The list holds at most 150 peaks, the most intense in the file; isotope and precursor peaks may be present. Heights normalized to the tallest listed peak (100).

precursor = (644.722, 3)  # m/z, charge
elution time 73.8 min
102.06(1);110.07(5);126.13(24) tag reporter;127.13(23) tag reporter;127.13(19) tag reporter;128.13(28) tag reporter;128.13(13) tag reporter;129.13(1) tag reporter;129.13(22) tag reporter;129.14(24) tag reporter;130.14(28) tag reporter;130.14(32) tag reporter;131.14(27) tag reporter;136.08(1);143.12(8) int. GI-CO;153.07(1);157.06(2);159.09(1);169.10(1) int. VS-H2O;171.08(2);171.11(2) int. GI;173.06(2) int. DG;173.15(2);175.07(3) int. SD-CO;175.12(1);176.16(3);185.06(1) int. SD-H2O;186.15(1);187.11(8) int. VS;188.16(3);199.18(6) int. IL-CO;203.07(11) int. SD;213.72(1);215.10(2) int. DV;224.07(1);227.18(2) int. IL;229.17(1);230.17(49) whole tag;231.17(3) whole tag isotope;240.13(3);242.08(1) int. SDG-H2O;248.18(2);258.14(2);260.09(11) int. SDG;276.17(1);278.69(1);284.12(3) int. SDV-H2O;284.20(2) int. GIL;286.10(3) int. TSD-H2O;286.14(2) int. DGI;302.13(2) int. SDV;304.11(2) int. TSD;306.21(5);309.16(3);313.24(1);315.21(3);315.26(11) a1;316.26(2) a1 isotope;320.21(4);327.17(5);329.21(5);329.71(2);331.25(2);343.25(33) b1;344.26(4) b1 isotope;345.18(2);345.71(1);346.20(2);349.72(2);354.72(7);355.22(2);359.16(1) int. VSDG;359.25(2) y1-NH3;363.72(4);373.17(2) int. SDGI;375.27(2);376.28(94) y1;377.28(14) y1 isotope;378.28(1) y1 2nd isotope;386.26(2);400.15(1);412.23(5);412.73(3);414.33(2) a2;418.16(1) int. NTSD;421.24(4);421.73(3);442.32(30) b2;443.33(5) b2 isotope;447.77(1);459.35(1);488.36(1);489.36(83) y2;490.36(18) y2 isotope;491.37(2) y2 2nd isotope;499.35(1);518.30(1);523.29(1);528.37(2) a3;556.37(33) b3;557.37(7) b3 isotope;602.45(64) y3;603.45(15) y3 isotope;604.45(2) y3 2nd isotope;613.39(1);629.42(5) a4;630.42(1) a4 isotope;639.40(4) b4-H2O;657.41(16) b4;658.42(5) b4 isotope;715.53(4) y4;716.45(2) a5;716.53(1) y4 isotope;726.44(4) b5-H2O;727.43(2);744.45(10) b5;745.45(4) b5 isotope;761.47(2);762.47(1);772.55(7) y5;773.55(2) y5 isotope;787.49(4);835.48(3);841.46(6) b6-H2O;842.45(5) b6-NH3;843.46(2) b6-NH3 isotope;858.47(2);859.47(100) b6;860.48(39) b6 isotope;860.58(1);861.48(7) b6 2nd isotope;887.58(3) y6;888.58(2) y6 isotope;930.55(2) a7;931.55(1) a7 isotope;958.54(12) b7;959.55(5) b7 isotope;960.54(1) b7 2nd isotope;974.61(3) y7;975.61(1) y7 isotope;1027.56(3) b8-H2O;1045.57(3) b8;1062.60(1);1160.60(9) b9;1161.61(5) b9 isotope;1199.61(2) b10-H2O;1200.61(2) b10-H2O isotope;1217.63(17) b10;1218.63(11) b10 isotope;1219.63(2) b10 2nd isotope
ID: [+229.1629]-IVNTSDVSDGILLK[+229.1629] [99%]
Modified residues: a TMT 6/10/11-plex tag on the N-terminus and a TMT 6/10/11-plex tag on K14 | Elemental formula: C80[13C]8H152N18[15N]2O27 | Matched intensity: 90% | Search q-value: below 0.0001 | Protein match: Intermembrane lipid transfer protein VPS13C (Vps13c, Q8BX70)

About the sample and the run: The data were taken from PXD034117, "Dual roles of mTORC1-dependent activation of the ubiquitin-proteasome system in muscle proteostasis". Sample: Mus musculus. Experimental condition: material: skeletal muscle. Digestion of the proteins employed trypsin. Spectra from Q Exactive HF.